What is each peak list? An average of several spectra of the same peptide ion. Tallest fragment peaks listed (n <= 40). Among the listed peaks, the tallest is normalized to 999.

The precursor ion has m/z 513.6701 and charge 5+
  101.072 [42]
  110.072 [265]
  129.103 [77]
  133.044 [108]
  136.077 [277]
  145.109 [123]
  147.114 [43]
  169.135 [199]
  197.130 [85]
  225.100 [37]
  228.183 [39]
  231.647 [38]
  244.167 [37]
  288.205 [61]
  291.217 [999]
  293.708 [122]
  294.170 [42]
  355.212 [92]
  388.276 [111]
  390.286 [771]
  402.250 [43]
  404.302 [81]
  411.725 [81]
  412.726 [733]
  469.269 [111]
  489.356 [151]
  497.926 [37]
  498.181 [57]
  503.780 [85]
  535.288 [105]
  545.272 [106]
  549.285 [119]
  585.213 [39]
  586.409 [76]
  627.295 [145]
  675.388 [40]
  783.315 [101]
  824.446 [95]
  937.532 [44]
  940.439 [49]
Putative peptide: [iTRAQ4plex]-K[iTRAQ4plex]YEDIC[Carbamidomethyl]PTSHNMDVPVVK[iTRAQ4plex]
Reliability: 99%
Other possibilities: none
Elemental formula: C104[13C]9H182N27[15N]3O33S2 | Order taken from the database: K1-E3, P7-N11, M12-D13
Fragment ions: 291.217 [y1]; 390.286 [y2]; 412.726 [b4²⁺]; 136.077 [Imm-Y]; 110.072 [Imm-H]; 169.135 [VP-CO internal]; 489.356 [y3]; 627.295 [b13³⁺]; 145.109 [whole tag]; 293.708 [y4²⁺]; 549.285 [b6²⁺]; 469.269 [b5²⁺]; 133.044 [Imm-C(cam)]; 545.272 [b11³⁺]; 824.446 [b4]; 355.212 [b3²⁺]; 197.130 [VP internal]; 586.409 [y4]; 498.181 [HNMD internal]; 940.439 [b13²⁺]; 937.532 [b5]; 225.100 [SH internal]

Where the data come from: The origin of the sample is Plasmodium falciparum. Which fragmentation method? HCD.